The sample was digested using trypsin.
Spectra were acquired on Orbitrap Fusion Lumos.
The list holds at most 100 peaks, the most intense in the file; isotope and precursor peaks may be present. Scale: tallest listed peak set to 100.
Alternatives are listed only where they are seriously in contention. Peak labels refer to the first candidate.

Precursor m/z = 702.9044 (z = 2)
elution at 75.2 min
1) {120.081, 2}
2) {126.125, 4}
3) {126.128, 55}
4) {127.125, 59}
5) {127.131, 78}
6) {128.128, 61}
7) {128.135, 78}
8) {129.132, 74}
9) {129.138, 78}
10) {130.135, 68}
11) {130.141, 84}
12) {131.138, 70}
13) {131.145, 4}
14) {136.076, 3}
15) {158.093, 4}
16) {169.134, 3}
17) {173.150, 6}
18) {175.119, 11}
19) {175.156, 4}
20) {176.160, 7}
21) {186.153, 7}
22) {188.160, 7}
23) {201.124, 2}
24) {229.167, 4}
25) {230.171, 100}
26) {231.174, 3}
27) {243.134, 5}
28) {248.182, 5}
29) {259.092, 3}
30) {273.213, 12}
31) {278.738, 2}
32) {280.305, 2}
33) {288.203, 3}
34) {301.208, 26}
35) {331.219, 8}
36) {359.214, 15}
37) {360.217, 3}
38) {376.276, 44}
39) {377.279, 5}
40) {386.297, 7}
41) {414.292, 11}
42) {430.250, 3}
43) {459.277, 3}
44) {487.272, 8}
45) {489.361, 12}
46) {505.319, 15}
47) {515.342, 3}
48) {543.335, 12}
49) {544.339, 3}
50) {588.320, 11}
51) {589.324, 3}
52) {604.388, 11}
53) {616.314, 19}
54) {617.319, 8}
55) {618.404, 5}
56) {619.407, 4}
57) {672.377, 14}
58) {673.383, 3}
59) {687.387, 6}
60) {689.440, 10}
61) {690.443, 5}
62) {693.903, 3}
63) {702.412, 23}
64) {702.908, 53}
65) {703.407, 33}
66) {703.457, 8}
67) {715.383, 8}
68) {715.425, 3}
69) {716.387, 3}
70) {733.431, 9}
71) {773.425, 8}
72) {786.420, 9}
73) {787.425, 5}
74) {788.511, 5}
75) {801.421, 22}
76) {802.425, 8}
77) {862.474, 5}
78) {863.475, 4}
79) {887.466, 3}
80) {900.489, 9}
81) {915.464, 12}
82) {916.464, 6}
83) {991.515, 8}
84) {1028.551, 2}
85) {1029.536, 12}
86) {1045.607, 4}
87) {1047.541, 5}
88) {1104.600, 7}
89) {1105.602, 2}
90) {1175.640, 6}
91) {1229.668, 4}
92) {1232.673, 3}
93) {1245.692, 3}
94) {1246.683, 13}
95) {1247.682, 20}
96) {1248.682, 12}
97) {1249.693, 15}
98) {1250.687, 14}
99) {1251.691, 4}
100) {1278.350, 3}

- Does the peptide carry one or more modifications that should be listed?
  Yes, this peptide has a TMT 6/10/11-plex tag on the N-terminus and a TMT 6/10/11-plex tag on K8.

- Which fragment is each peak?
  376.276 (y1+ +K(+229.16)); 505.319 (y2+ +E); 604.388 (y3+ +V); 733.431 (y4+ +E); 862.474 (y5+ +E); 991.515 (y6+ +E); 1104.600 (y7+ +L); 301.208 (b1+ +(+229.16)-A); 414.292 (b2+ +L); 543.335 (b3+ +E); 672.377 (b4+ +E); 801.421 (b5+ +E); 900.489 (b6+ +V); 1029.536 (b7+ +E); 715.425 (y4-H2O+); 273.213 (a1+); 386.297 (a2+); 515.342 (a3+); 773.425 (a5+); 693.903 (precursor-H2O++); 702.908 (precursor++); 230.171 (tag ion); 126.125 (reporter ion); 126.128 (reporter ion); 127.125 (reporter ion); 127.131 (reporter ion); 128.128 (reporter ion); 128.135 (reporter ion); 129.132 (reporter ion); 129.138 (reporter ion); 130.135 (reporter ion); 130.141 (reporter ion); 131.138 (reporter ion); 131.145 (reporter ion); 231.174 (tag ion isotope); 377.279 (y1+ isotope); 544.339 (b3+ isotope); 673.383 (b4+ isotope); 703.407 (precursor++ isotope); 802.425 (b5+ isotope); 863.475 (y5+ isotope); 1105.602 (y7+ isotope)

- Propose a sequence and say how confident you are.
  - (+229.16)-ALEEEVEK(+229.16) [0.99]
Probable second peptide in the scan: (+229.16)-EQEVAELK(+229.16) (2+), giving 487.272 (b2+); 489.361 (y2+); 616.314 (b3+); 618.404 (y3+); 689.440 (y4+); 715.383 (b4+); 786.420 (b5+); 788.511 (y5+); 915.464 (b6+); 1028.551 (b7+); 1045.607 (y7+)